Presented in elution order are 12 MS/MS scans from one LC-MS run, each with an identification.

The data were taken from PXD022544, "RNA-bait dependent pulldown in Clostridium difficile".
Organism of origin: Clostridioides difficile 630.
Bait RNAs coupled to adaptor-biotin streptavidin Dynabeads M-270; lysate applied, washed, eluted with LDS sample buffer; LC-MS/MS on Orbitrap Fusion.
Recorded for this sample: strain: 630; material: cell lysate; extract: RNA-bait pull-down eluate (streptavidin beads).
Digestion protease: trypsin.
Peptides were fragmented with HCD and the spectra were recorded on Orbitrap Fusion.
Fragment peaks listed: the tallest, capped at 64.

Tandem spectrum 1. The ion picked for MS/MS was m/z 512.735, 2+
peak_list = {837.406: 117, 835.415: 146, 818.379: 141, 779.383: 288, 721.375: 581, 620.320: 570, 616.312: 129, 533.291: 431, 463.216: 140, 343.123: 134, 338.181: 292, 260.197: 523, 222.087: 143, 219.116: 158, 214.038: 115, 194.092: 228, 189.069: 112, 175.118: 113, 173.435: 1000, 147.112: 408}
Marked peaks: {"y1": 147.112, "y2": 260.197, "y5": 533.291, "y6": 620.320, "y7": 721.375, "y8-NH3": 818.379, "y8": 835.415}
First choice: [Acetyl]-M[Oxidation]NTSGSEIK (confidence 99%)
Elemental formula: C40H69N11O18S
Bond coverage: 6 of 8
Neutral mass: 1023.455 Da

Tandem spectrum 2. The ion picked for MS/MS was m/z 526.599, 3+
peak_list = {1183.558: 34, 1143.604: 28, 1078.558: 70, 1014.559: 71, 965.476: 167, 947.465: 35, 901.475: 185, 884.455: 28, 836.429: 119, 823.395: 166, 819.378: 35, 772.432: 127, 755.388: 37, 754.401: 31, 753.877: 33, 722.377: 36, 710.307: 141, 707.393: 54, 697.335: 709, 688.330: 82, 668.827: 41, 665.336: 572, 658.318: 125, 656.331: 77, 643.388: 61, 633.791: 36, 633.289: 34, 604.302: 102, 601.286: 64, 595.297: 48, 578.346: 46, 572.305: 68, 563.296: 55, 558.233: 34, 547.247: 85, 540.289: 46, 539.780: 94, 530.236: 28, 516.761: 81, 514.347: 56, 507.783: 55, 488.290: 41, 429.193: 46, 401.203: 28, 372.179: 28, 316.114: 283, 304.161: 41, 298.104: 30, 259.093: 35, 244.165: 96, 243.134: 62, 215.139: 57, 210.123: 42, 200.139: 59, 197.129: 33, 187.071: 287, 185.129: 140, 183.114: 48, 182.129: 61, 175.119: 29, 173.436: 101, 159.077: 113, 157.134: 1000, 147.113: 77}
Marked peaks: {"y1": 147.113, "a2": 157.134, "int GE-CO": 159.077, "b2": 185.129, "int GE": 187.071, "int EL-CO": 215.139, "int EL": 243.134, "int EE": 259.093, "int GEE-H2O": 298.104, "int GEE": 316.114, "int EEL": 372.179, "y8-CH4SO++": 507.783, "y4-CH4SO": 514.347, "y8++": 539.780, "y9-CH4SO++": 572.305, "y4": 578.346, "y9++": 604.302, "y5-CH4SO": 643.388, "y11-CH4SO++": 665.336, "y10++": 668.827, "y11-H2O++": 688.330, "y11++": 697.335, "y5": 707.393, "y12++": 753.877, "y6-CH4SO": 772.432, "y6": 836.429, "y7-CH4SO": 901.475, "y7-H2O": 947.465, "y7": 965.476, "y8-CH4SO": 1014.559, "y8": 1078.558, "y9-CH4SO": 1143.604}
First choice: AIGEELEEEM[Oxidation]RKK (confidence 99%)
Elemental formula: C65H112N18O25S
Bond coverage: 10 of 12
Neutral mass: 1576.775 Da

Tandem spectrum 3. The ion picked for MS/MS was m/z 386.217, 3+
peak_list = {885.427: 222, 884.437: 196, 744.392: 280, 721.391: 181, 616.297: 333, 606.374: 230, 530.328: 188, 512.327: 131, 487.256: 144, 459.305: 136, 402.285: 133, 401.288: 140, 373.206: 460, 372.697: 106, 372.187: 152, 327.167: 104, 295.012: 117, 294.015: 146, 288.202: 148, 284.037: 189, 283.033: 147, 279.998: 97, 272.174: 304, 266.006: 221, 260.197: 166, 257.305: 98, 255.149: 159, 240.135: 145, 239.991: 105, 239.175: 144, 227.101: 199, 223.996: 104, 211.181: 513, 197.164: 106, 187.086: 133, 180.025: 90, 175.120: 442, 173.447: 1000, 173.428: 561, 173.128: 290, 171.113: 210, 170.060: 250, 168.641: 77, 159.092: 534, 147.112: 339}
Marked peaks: {"y1": 147.112, "imm W": 159.092, "a2": 272.174, "int KEN": 372.187, "y6++": 372.697, "y3": 373.206, "y4": 487.256, "y5": 616.297, "y6": 744.392}
First choice: LWLKENPEK (confidence 98%)
Elemental formula: C54H85N13O15
Bond coverage: 5 of 8
Neutral mass: 1155.629 Da

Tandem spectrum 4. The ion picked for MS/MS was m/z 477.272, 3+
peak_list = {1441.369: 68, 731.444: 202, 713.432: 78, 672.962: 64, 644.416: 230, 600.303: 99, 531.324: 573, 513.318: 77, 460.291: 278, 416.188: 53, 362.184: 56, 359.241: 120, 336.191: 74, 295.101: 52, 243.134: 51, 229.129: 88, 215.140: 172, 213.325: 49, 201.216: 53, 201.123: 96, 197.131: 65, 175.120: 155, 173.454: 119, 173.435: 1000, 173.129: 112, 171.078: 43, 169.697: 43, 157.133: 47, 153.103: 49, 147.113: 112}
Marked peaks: {"int SI-CO": 173.129, "y1": 175.120, "int SI": 201.123, "a2": 215.140, "y2-NH3": 229.129, "b2": 243.134, "y3": 359.241, "y4": 460.291, "y5-H2O": 513.318, "y5": 531.324, "b5": 600.303, "y6": 644.416, "y7-H2O": 713.432, "y7": 731.444}
First choice: LEKDNVSIATIAR (confidence 99%)
Elemental formula: C61H108N18O21
Bond coverage: 8 of 12
Neutral mass: 1428.794 Da

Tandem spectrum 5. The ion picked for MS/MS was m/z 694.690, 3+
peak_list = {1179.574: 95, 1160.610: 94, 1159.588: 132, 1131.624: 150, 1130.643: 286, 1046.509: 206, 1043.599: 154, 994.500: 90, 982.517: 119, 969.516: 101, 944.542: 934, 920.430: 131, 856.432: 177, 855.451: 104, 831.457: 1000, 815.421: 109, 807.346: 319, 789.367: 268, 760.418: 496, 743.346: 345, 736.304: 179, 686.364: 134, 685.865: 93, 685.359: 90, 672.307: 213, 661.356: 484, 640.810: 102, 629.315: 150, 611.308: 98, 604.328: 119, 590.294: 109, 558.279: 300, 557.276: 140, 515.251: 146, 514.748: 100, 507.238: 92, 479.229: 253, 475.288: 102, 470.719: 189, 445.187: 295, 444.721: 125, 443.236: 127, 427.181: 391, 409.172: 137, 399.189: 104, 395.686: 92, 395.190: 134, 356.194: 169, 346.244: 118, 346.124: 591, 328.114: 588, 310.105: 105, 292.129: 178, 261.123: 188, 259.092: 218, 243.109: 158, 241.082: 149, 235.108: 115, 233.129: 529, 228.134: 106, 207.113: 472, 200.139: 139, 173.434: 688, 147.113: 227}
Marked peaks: {"y1": 147.113, "a2": 207.113, "b2": 235.108, "b3": 292.129, "b6": 590.294, "y6": 604.328, "y13++": 640.810, "y9-CH4SO": 815.421, "y12": 1179.574}
First choice: AYGANLVLTDGKAGM[Oxidation]AGSIEK (confidence 90%)
Elemental formula: C89H148N24O31S
Bond coverage: 7 of 20
Neutral mass: 2081.048 Da

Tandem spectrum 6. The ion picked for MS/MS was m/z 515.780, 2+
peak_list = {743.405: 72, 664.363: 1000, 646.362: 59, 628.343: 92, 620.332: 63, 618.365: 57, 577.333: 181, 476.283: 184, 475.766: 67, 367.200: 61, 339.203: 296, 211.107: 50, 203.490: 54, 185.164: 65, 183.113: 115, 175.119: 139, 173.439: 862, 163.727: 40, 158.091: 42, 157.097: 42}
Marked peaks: {"int VG": 157.097, "y1-NH3": 158.091, "y1": 175.119, "a2": 183.113, "b2": 211.107, "a4": 339.203, "b4": 367.200, "y4": 476.283, "y5": 577.333, "y6-H2O": 646.362, "y6": 664.363}
First choice: [Gln->pyro-Glu]-QVGVSTSTIR (confidence 99%)
Elemental formula: C43H75N13O16
Bond coverage: 5 of 9
Neutral mass: 1029.545 Da

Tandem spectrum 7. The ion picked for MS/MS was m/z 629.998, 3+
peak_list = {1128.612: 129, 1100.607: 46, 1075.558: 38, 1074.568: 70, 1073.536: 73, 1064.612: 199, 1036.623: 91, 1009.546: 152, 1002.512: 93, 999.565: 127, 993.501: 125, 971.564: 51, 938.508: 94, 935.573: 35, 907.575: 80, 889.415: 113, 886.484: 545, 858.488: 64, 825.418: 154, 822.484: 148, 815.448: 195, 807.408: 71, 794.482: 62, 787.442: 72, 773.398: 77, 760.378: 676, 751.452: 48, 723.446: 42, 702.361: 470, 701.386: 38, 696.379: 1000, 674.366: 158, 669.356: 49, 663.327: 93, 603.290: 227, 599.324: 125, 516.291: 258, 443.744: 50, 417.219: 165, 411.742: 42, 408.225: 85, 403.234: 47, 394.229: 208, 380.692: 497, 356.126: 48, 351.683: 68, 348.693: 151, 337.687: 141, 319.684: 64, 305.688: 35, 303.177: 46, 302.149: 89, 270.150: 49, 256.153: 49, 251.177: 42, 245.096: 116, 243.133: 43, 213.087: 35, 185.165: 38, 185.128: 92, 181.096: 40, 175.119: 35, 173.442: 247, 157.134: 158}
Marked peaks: {"int IA-CO": 157.134, "y1": 175.119, "int IA": 185.128, "int IE": 243.133, "int PM[Oxidation]": 245.096, "b5++": 302.149, "y3": 303.177, "y7-CH4SO++": 348.693, "b6++": 351.683, "y7++": 380.692, "b7++": 408.225, "y4": 417.219, "b8++": 443.744, "y5": 516.291, "y6-CH4SO": 599.324, "b5": 603.290, "y6": 663.327, "a6": 674.366, "y7-CH4SO": 696.379, "b6": 702.361, "y7": 760.378, "b7": 815.448, "b8-CH4SO": 822.484, "y8-CH4SO": 825.418, "a8": 858.488, "b8": 886.484, "y8": 889.415, "b9-CH4SO": 935.573, "y9-CH4SO": 938.508, "a9": 971.564, "b9": 999.565, "y9": 1002.512, "y10-CH4SO": 1009.546, "b10-CH4SO": 1064.612, "y10": 1073.536, "a10": 1100.607, "b10": 1128.612}
First choice: LREGM[Oxidation]VIAIEPM[Oxidation]VNAGR (confidence 99%)
Elemental formula: C79H138N24O25S2
Bond coverage: 11 of 16
Neutral mass: 1886.972 Da

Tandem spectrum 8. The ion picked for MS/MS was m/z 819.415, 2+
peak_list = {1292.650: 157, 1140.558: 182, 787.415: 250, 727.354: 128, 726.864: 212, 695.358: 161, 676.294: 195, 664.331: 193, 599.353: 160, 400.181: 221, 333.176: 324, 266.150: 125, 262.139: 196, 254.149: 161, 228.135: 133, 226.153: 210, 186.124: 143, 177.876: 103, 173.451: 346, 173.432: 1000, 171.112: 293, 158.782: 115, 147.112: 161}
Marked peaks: {"y1": 147.112, "b2": 186.124, "y2": 262.139, "b3-NH3": 266.150, "y3": 333.176, "int PTNS": 400.181, "y6": 664.331, "int PTNSEF": 676.294, "y13++": 726.864, "precursor-CH4SO++": 787.415, "y10": 1140.558}
First choice: GKPTNSEFIAM[Oxidation]IADK (confidence 90%)
Elemental formula: C71H116N18O24S
Bond coverage: 6 of 14
Neutral mass: 1636.815 Da

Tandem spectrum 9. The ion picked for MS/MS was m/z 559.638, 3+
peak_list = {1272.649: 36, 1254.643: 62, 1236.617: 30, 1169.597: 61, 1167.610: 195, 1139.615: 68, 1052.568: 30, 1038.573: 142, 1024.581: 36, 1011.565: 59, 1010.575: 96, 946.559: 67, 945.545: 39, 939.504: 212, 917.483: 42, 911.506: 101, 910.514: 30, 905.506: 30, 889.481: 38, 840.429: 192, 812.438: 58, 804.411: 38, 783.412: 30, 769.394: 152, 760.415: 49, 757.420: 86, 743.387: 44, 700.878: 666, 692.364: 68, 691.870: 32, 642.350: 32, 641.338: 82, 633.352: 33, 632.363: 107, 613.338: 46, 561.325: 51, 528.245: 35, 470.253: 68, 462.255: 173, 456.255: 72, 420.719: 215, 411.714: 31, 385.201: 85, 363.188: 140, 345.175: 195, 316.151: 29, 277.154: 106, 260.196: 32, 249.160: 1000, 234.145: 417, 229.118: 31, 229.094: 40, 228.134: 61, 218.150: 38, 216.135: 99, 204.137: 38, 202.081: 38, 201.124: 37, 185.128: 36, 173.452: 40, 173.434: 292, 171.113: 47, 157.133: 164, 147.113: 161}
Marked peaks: {"y1": 147.113, "int AI-CO": 157.133, "int IG": 171.113, "int AI": 185.128, "int VE-CO": 201.124, "y2-H2O": 216.135, "int VE": 229.118, "y2": 234.145, "a2": 249.160, "b2": 277.154, "int VES": 316.151, "y3-H2O": 345.175, "y3": 363.188, "int RDAI": 456.255, "y4": 462.255, "y5": 561.325, "y6": 632.363, "y14-H2O++": 691.870, "y14-NH3++": 692.364, "y14++": 700.878, "y7-NH3": 743.387, "y15++": 757.420, "y7": 760.415, "b9": 917.483}
First choice: YIGAGRDAIQAVVESK (confidence 99%)
Elemental formula: C73H121N21O24
Bond coverage: 9 of 15
Neutral mass: 1675.892 Da

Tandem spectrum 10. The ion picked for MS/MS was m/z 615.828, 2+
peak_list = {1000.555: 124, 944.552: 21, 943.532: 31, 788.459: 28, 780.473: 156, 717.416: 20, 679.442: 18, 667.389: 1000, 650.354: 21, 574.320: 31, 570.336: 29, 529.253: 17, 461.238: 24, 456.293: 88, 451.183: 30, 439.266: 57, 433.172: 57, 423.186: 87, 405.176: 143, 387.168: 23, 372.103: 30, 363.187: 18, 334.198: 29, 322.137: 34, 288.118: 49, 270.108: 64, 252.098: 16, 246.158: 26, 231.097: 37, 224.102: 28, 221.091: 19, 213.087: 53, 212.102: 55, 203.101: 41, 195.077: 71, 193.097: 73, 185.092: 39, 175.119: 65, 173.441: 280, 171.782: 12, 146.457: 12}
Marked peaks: {"y1": 175.119, "int GY-CO": 193.097, "a2": 203.101, "int PN": 212.102, "b2-H2O": 213.087, "int GY": 221.091, "b2": 231.097, "y2": 246.158, "b3-H2O": 270.108, "b3": 288.118, "int TGY": 322.137, "y6++": 334.198, "a4": 423.186, "b4-H2O": 433.172, "y4-NH3": 439.266, "b4": 451.183, "y4": 456.293, "y5": 570.336, "y6": 667.389, "y7": 780.473, "y8": 943.532, "y9": 1000.555}
First choice: ETGYIPNPLAR (confidence 99%)
Elemental formula: C55H87N15O17
Bond coverage: 8 of 10
Neutral mass: 1229.641 Da

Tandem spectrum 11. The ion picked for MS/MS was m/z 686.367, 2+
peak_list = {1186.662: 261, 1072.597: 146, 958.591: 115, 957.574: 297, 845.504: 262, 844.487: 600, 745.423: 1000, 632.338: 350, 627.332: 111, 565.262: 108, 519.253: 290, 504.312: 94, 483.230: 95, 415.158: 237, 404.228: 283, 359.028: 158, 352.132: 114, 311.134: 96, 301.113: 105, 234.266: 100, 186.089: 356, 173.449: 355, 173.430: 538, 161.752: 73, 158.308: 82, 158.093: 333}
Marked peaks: {"a2": 158.093, "b2": 186.089, "int AND": 301.113, "y4": 404.228, "b4": 415.158, "y5": 519.253, "y6": 632.338, "y7": 745.423, "y8": 844.487, "y9": 957.574, "y10": 1072.597, "y11": 1186.662}
First choice: NANDLVIIDTAGR (confidence 99%)
Elemental formula: C57H98N18O21
Bond coverage: 8 of 12
Neutral mass: 1370.719 Da

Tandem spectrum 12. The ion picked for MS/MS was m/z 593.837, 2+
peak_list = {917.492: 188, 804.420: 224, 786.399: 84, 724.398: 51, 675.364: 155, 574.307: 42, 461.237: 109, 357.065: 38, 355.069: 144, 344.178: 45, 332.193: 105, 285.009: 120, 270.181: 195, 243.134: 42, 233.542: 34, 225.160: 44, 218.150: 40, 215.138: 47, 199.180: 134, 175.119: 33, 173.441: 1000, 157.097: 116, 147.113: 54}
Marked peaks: {"y1": 147.113, "b2": 157.097, "int TL": 215.138, "y2": 218.150, "int LE": 243.134, "b3": 270.181, "y3": 332.193, "y4": 461.237, "y6": 675.364, "y7-H2O": 786.399, "y8": 917.492}
First choice: GVLLETLENAK (confidence 99%)
Elemental formula: C52H91N13O18
Bond coverage: 7 of 10
Neutral mass: 1185.659 Da